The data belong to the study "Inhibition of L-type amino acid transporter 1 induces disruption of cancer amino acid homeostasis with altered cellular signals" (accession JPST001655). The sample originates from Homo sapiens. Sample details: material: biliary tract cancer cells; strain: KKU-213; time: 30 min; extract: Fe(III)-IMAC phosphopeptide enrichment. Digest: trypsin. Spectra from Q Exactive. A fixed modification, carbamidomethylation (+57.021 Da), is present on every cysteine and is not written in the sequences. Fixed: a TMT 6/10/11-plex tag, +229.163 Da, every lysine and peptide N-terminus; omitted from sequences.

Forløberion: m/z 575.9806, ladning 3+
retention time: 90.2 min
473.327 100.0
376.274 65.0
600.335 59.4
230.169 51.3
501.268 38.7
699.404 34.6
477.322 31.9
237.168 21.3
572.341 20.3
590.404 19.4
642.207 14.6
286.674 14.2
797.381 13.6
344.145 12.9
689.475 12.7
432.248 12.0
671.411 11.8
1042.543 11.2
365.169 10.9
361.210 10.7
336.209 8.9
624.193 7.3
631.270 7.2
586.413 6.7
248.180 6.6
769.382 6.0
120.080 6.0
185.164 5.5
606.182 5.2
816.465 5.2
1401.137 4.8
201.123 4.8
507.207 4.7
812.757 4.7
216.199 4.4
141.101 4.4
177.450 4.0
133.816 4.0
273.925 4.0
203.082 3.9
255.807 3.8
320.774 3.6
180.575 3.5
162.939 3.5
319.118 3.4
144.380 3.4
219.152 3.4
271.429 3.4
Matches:
1) MAS[Phospho]VVIDDLPK (firm)
Formula: C68[13C]8H131N14[15N]2O24PS
Monoisotopic mass: 1724.9190 Da
Precursor mass error: +0.6 ppm
Matched intensity: 64%
Bond coverage: 7 of 10
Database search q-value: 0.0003
Source protein: DNA excision repair protein ERCC-6-like (ERCC6L, Q2NKX8)
Species: Homo sapiens
Measured neutral mass: 1724.920 Da
Fragment ions:
473.327 100.0 y2
376.274 65.0 y1
600.335 59.4 b4-H3PO4
230.169 51.3 tag ion
501.268 38.7 b3-H3PO4
699.404 34.6 b5-H3PO4
477.322 31.9 n/a
237.168 21.3 y2++
572.341 20.3 n/a
590.404 19.4 n/a
642.207 14.6 n/a
286.674 14.2 n/a
797.381 13.6 b5
344.145 12.9 internal IDD
689.475 12.7 n/a
432.248 12.0 b2
671.411 11.8 n/a
1042.543 11.2 b8-H3PO4
365.169 10.9 n/a
361.210 10.7 b1
336.209 8.9 n/a
624.193 7.3 n/a
631.270 7.2 n/a
586.413 6.7 y3
248.180 6.6 n/a
769.382 6.0 a5
120.080 6.0 n/a
185.164 5.5 n/a
606.182 5.2 n/a
816.465 5.2 y5
1401.137 4.8 n/a
201.123 4.8 n/a
507.207 4.7 n/a
812.757 4.7 n/a
216.199 4.4 n/a
141.101 4.4 n/a
177.450 4.0 n/a
133.816 4.0 n/a
273.925 4.0 n/a
203.082 3.9 n/a
255.807 3.8 n/a
320.774 3.6 n/a
180.575 3.5 n/a
162.939 3.5 n/a
319.118 3.4 n/a
144.380 3.4 n/a
219.152 3.4 n/a
271.429 3.4 n/a